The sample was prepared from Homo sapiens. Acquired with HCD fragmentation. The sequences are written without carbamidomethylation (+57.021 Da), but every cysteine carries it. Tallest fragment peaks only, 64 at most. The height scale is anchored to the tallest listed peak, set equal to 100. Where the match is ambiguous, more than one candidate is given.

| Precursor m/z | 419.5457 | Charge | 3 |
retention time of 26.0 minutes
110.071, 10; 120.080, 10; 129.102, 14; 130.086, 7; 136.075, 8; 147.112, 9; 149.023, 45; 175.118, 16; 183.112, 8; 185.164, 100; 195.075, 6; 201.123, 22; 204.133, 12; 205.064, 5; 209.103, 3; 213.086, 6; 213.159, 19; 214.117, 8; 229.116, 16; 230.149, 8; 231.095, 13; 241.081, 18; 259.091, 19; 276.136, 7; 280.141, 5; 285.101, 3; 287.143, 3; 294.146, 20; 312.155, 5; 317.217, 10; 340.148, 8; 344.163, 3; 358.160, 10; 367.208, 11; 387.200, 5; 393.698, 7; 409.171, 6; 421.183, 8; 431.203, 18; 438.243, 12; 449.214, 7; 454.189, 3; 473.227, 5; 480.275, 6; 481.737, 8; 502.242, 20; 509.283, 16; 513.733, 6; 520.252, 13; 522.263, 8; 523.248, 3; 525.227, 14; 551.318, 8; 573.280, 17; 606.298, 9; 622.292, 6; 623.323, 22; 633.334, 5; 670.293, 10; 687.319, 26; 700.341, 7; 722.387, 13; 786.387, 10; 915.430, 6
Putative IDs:
* LVEEVNAAHM(ox)K (almost certain, 99%)
Modifications: oxidation on M10
Monoisotopic mass: 1255.6231 Da
Protein's organism: Homo sapiens
Labelled peaks:
110.071, 10 "immonium H"; 120.080, 10 "none"; 129.102, 14 "y(1)-H2O"; 130.086, 7 "y(1)-NH3"; 136.075, 8 "none"; 147.112, 9 "y(1)"; 149.023, 45 "none"; 175.118, 16 "none"; 183.112, 8 "none"; 185.164, 100 "a(2)"; 195.075, 6 "none"; 201.123, 22 "none"; 204.133, 12 "none"; 205.064, 5 "none"; 209.103, 3 "none"; 213.086, 6 "none"; 213.159, 19 "b(2)"; 214.117, 8 "none"; 229.116, 16 "none"; 230.149, 8 "y(2)-CH4SO"; 231.095, 13 "none"; 241.081, 18 "none"; 259.091, 19 "none"; 276.136, 7 "y(2)-H2O"; 280.141, 5 "internal AAH"; 285.101, 3 "none"; 287.143, 3 "y(5) 2+"; 294.146, 20 "y(2)"; 312.155, 5 "none"; 317.217, 10 "none"; 340.148, 8 "internal VEE-H2O"; 344.163, 3 "y(6) 2+"; 358.160, 10 "internal VEE"; 367.208, 11 "y(3)-CH4SO"; 387.200, 5 "none"; 393.698, 7 "y(7) 2+"; 409.171, 6 "none"; 421.183, 8 "none"; 431.203, 18 "y(3)"; 438.243, 12 "y(4)-CH4SO"; 449.214, 7 "y(8)-H2O 2+"; 454.189, 3 "none"; 473.227, 5 "none"; 480.275, 6 "none"; 481.737, 8 "none"; 502.242, 20 "y(4)"; 509.283, 16 "y(5)-CH4SO"; 513.733, 6 "y(9)-H2O 2+"; 520.252, 13 "none"; 522.263, 8 "none"; 523.248, 3 "none"; 525.227, 14 "none"; 551.318, 8 "none"; 573.280, 17 "y(5)"; 606.298, 9 "none"; 622.292, 6 "none"; 623.323, 22 "y(6)-CH4SO"; 633.334, 5 "none"; 670.293, 10 "y(6)-NH3"; 687.319, 26 "y(6)"; 700.341, 7 "none"; 722.387, 13 "y(7)-CH4SO"; 786.387, 10 "y(7)"; 915.430, 6 "y(8)"